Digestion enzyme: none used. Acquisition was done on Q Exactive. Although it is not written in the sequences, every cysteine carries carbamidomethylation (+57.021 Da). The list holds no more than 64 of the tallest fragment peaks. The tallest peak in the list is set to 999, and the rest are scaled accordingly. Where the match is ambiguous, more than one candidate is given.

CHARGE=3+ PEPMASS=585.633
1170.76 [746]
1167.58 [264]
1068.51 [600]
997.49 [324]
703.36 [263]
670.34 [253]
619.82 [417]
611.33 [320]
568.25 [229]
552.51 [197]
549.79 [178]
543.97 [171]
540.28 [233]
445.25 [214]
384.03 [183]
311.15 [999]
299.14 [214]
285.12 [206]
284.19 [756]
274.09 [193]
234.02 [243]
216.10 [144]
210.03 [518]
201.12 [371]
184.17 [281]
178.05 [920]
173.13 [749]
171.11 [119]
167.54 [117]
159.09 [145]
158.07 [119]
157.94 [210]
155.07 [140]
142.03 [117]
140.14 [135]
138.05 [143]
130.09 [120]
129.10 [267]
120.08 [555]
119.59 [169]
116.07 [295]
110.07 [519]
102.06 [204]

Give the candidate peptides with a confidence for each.
LSNTTAVAEAWARLDH [confident, 99%]

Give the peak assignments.
173.13: a2, 1068.51: y9, 110.07: immonium H, 619.82: y11(2+), 201.12: b2, 997.49: y8, 611.33: y5, 1167.58: y10, 670.34: y12(2+), 540.28: y4, 102.06: immonium E, 159.09: immonium W